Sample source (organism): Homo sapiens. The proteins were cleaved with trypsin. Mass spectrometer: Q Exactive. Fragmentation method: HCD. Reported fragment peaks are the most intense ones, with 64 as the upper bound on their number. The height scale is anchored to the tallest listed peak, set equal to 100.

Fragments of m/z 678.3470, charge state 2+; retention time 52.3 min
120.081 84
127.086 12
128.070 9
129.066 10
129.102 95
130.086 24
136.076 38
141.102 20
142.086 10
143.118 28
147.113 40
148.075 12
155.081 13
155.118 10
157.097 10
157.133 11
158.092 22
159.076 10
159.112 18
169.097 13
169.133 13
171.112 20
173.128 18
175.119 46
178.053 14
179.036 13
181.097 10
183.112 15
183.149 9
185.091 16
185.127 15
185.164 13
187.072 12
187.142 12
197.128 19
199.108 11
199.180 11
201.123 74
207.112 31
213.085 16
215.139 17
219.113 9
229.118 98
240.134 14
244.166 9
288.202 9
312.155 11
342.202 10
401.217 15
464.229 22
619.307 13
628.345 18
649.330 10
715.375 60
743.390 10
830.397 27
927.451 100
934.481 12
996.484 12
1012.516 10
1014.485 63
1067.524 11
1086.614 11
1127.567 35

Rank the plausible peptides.
- VQ[+0.9840]ISPDSGGLPER 98%

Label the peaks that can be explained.
927.451 is y9, 229.118 is b2, 201.123 is a2, 1014.485 is y10, 715.375 is y7, 175.119 is y1, 1127.567 is y11, 143.118 is internal-GL-CO, 830.397 is y8, 158.092 is y1-NH3, 464.229 is y9++, 171.112 is internal-GL, 628.345 is y6, 213.085 is internal-PD, 185.091 is internal-SP, 401.217 is y3, 157.097 is internal-SP-CO, 342.202 is b3